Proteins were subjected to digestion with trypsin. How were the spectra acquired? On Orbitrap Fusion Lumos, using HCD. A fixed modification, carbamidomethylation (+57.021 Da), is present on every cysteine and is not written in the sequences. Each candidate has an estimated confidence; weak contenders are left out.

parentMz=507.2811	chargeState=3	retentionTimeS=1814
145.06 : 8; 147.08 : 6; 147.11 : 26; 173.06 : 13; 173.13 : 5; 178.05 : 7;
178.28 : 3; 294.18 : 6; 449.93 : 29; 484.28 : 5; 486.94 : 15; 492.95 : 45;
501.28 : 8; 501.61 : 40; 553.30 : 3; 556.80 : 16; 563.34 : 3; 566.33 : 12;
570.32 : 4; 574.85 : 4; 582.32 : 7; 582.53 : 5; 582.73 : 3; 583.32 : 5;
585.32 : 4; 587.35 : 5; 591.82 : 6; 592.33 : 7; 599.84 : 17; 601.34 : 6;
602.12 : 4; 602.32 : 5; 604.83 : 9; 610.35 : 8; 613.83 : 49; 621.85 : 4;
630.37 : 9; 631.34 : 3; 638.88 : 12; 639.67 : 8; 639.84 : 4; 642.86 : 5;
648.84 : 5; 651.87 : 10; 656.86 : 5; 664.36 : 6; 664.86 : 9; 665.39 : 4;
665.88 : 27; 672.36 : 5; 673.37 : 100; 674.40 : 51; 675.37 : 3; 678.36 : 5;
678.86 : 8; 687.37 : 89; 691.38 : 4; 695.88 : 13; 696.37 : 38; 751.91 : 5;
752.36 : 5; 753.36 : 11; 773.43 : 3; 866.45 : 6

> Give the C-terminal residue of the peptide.
Lysine, written K.

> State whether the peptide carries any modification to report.
Reportable modification: yes; carbamylation on the N-terminus.

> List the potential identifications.
(carb)-EAQARVLRATSFK
P(correct): 85%

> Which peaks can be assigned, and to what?
- y(1)+, 147.11
- y(2)+, 294.18
- y(5)+, 553.30
- y(10)++, 574.85
- y(11)++, 638.88
- y(12)++, 674.40
- y(12)+++, 449.93
- b(1)+, 173.06
- b(8)++, 484.28
- b(10)++, 570.32
- b(11)++, 613.83
- b(12)++, 687.37
- y(6)-H2O+, 691.38
- y(10)-NH3++, 566.33
- y(11)-NH3++, 630.37
- y(12)-H2O++, 665.39
- y(12)-NH3++, 665.88
- b(11)-H2O++, 604.83
- b(12)-H2O++, 678.36
- b(12)-NH3++, 678.86
- a(1)+, 145.06
- parent-H2O+++, 501.28
- parent-NH3+++, 501.61